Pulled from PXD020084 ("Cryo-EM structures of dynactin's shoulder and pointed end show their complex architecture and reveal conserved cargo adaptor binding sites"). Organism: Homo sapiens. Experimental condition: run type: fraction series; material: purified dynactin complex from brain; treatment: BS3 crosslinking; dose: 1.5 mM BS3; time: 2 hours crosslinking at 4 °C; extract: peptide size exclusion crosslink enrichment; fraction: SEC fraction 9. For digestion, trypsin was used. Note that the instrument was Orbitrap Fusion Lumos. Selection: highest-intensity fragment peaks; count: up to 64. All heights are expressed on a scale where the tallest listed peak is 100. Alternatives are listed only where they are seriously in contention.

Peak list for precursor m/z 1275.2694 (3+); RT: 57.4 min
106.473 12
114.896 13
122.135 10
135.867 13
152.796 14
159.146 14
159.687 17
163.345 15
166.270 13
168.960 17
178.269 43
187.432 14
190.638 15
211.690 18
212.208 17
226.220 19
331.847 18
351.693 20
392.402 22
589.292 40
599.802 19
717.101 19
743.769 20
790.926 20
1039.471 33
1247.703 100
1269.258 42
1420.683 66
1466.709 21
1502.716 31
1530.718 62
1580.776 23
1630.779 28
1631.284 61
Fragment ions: y5 589.29 | y9 1039.47 | y26^2+ 1420.68 | y28^2+ +GY 1530.72 | y30^2+ +TV 1630.78 | precursor-18^3+ 1269.26 | y30^2+ M+1 1631.28
Peptide: QFC[Carbamidomethyl]QTVGYPC[Carbamidomethyl]VVRPSYVLSGAAMNVAYTDGDLER
Match probability: 60%
Neutral mass: 3822.786 Da